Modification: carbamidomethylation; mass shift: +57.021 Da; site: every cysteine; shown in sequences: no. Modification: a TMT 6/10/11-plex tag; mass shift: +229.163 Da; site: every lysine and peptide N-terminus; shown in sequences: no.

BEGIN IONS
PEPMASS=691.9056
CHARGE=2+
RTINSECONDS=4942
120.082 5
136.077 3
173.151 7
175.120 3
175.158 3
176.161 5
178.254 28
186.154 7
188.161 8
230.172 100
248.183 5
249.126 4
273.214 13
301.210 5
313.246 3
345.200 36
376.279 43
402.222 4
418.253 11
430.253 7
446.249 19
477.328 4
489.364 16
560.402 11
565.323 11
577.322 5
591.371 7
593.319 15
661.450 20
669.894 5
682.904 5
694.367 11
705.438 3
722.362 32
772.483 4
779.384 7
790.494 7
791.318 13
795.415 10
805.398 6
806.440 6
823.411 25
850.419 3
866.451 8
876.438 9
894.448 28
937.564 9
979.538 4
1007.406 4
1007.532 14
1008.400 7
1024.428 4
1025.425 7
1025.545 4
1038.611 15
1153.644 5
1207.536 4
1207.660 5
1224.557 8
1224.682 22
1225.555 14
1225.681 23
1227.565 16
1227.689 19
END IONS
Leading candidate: DTFETALK
Probability: 0.99
Elemental formula: C57[13C]8H105N11[15N]2O19; Intensity explained: 62%; Cleavages seen: 7 of 7; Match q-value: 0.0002; Source protein: Transcriptional regulator, LysR family (Dhaf_1115, B8FZV1); Species: Desulfitobacterium hafniense; Measured neutral mass: 1381.797 Da
Labelled peaks: imm F 120.082, tag ion 230.172, internal-TF 249.126, b1 345.200, y1 376.279, a2 418.253, b2 446.249, y2 489.364, y3 560.402, a3 565.323, b3 593.319, y4 661.450, precursor-H2O^2+ 682.904, a4 694.367, b4 722.362, y5-H2O 772.483, y5 790.494, a5 795.415, b5-H2O 805.398, b5 823.411, a6 866.451, b6-H2O 876.438, b6 894.448, y6 937.564, a7 979.538, b7 1007.532, y7 1038.611

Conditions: Sample species: Desulfitobacterium hafniense DCB-2. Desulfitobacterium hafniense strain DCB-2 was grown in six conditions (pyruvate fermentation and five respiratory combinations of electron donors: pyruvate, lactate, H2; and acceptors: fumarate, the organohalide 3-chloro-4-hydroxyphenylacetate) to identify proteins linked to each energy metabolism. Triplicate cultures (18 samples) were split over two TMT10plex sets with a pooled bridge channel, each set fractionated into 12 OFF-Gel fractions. Sample details: strain: DCB-2; material: cells; extract: OFF-Gel peptide fraction; fraction: 01. Proteolysis was carried out with trypsin. Instrument = Orbitrap Fusion Lumos; fragmentation = HCD.